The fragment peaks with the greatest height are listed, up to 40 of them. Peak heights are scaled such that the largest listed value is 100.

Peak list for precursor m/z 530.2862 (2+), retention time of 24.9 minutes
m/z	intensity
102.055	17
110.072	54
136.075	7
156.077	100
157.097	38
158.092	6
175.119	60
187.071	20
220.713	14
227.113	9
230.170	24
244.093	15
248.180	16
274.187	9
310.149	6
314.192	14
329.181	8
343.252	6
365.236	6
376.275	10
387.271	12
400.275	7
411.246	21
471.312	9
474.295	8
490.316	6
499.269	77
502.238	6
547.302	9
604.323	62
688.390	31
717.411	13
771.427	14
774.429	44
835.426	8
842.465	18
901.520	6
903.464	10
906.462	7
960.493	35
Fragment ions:
mz,ion
175.12,y1 +R
274.19,y2 +V
387.27,y3 +I
547.30,y4 +C[Carbamidomethyl]
604.32,y5 +G
717.41,y6 +L
774.43,y7 +G
903.46,y8 +E
960.49,y9 +G
157.10,b2 +VG
158.09,y1-17
244.09,internal-GEG
102.06,imm E
Call: VGEGLGC[Carbamidomethyl]IVR
Estimated probability: 0.99
PTMs: carbamidomethylation on C7 | Molecular formula: C44H78N14O14S | Explained intensity: 39% | Backbone bonds with an ion: 9 of 9 | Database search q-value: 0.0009 | Measured neutral mass: 1058.558 Da

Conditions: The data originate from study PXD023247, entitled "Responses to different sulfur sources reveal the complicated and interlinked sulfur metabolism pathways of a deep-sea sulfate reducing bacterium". Sample species: Oceanidesulfovibrio marinus. Sample conditions: run type: fraction series; strain: CS1; material: cells. The proteins had been digested by trypsin. These are HCD spectra acquired on Q Exactive Plus.